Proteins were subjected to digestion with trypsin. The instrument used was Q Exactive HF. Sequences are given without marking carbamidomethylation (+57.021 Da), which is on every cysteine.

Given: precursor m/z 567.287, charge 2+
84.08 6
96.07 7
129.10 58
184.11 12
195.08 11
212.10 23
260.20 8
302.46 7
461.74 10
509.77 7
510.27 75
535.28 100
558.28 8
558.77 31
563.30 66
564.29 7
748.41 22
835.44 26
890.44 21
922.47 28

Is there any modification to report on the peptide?
No modification to report.

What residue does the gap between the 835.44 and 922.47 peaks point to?
Gap 87.03: serine (S), residue mass 87.03.

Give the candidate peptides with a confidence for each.
#1 NPSSGKPYGAR (confidence 99%)

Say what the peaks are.
84.08 (imm K-NH3) | 184.11 (a2) | 195.08 (b2-NH3) | 212.10 (b2) | 461.74 (y9++) | 510.27 (y10++) | 558.28 (precursor-H2O++) | 558.77 (precursor-NH3++) | 563.30 (y5) | 748.41 (y7) | 835.44 (y8) | 922.47 (y9)

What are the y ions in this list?
y5, y7, y8, y9 and y10.

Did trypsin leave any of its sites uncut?
None present.

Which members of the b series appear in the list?
b2.

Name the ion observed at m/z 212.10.
m/z 212.10 is due to b2, that is, the first 2 residues (NP), charge 1+.